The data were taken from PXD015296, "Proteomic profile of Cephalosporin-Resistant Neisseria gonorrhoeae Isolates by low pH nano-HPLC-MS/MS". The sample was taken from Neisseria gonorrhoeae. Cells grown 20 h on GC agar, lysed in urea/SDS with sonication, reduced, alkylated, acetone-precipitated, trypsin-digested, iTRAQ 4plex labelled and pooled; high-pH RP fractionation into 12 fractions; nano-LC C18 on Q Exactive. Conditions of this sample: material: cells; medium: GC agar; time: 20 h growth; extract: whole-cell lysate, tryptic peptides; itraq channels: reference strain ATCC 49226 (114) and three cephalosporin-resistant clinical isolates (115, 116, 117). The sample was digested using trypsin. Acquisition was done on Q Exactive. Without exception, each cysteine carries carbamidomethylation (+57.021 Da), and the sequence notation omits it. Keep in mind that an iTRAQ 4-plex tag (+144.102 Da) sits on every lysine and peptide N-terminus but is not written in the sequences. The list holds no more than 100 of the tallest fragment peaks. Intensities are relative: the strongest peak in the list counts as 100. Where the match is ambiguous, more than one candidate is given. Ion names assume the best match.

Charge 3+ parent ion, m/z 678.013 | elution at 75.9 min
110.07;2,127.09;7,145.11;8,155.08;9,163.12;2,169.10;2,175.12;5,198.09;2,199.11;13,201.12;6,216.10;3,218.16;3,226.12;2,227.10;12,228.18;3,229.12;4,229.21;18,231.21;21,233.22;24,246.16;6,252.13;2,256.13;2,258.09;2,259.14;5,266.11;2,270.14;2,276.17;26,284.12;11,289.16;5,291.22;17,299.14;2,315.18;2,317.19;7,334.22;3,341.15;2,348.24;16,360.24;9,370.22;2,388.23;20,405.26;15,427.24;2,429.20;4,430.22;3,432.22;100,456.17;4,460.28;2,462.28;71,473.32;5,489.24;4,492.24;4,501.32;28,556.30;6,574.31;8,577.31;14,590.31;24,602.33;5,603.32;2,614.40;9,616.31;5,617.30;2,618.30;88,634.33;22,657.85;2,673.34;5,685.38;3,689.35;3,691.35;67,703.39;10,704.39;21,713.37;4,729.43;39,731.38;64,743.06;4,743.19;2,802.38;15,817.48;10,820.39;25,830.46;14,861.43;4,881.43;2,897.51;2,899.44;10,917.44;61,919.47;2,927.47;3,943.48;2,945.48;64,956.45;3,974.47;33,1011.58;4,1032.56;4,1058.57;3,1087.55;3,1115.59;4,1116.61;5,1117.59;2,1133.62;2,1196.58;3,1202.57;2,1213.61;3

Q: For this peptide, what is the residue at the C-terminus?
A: Lysine, K.

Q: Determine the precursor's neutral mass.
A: Subtract 1.00728 from the m/z and multiply the result by 3: 2031.017 Da.

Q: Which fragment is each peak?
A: 127.09 [internal-GP-CO]; 145.11 [whole tag]; 155.08 [internal-GP]; 199.11 [internal-PE-CO]; 201.12 [internal-DL-CO]; 218.16 [a1]; 227.10 [internal-PE]; 229.12 [internal-DL]; 246.16 [b1]; 266.11 [internal-GPE-H2O]; 284.12 [internal-GPE]; 291.22 [y1]; 317.19 [b2]; 341.15 [internal-GPEG]; 348.24 [y2]; 388.23 [y3-NH3]; 405.26 [y3]; 432.22 [b3]; 456.17 [internal-PEGGD]; 462.28 [y4]; 577.31 [y5]; 590.31 [a4]; 617.30 [y6-NH3]; 618.30 [b4]; 634.33 [y6]; 673.34 [y7-H2O]; 691.35 [y7]; 703.39 [a5]; 713.37 [b5-H2O]; 731.38 [b5]; 802.38 [y8-H2O]; 820.39 [y8]; 899.44 [y9-H2O]; 917.44 [y9]; 927.47 [b7-H2O]; 945.48 [b7]; 956.45 [y10-H2O]; 974.47 [y10]; 1058.57 [b8]; 1087.55 [y11]; 1115.59 [b9]; 1202.57 [y12]

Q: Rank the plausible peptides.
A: TADWIVDLGPEGGDGGGK
P(correct): 99%
Another precursor seems to contribute: GSVLIDPATNTLIVTDTR, charge 3, m/z 677.38; its peaks: 175.12 [y1]; 276.17 [y2]; 289.16 [b2]; 492.24 [y4]; 501.32 [b4]; 614.40 [b5]; 704.39 [y6]; 729.43 [b6]; 817.48 [y7]; 1032.56 [y9]; 1133.62 [y10]